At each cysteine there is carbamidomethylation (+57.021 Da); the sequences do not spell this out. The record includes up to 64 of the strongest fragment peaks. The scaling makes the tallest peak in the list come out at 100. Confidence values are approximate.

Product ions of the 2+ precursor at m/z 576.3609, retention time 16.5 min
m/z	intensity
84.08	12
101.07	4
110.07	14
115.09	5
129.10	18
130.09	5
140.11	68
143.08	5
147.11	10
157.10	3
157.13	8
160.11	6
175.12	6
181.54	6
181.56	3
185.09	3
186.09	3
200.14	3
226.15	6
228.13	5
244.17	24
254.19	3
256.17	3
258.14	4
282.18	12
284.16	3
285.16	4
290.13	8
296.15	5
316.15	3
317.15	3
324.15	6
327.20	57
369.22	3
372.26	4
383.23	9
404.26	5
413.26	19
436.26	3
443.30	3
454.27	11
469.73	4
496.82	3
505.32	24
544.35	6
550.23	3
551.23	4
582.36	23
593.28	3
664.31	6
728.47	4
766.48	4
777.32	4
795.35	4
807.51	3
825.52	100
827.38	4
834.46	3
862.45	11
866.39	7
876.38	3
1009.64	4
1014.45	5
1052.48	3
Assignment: AAK(+56.03)PK(+56.03)TAKPK (90%)
Modifications: propionylation on K3 and propionylation on K5; Molecular formula: C53H94N14O14; Calculated mass: 1150.7074 Da; Explained intensity: 61%; Bond coverage: 8 of 9; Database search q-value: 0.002; Taxon: Homo sapiens; Observed mass: 1150.707 Da; Order not shown by the fragments: none
Fragment ions:
y1	147.11
y2	244.17
y3	372.26
y4	443.30
y5	544.35
y6	728.47
y7	825.52
y7^2	413.26
y8	1009.64
y8^2	505.32
b2	143.08
b3	327.20
y1-H2O	129.10
y1-NH3	130.09
y2-H2O	226.15
y7-H2O	807.51
y7-H2O^2	404.26
a2	115.09
int(AK)	200.14
int(K(+56.03)P-CO)	254.19
int(AK(+56.03))	256.17
int(K(+56.03)P)	282.18
int(PK(+56.03)T)	383.23
int(PK(+56.03)TA)	454.27
int(PK(+56.03)TAK)	582.36
imm(K-NH3)	84.08

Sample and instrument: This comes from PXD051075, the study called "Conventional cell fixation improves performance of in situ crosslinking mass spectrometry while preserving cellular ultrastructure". The study's record names Escherichia coli and Homo sapiens. Sample details: strain: A549; material: cells; treatment: 4% formaldehyde fixation; dose: 1 mM labeling reagent; time: 30 min labeling; medium: Ham's F-12K with 10% FBS. The digest was prepared with trypsin. Recorded with HCD fragmentation (instrument: Orbitrap Eclipse).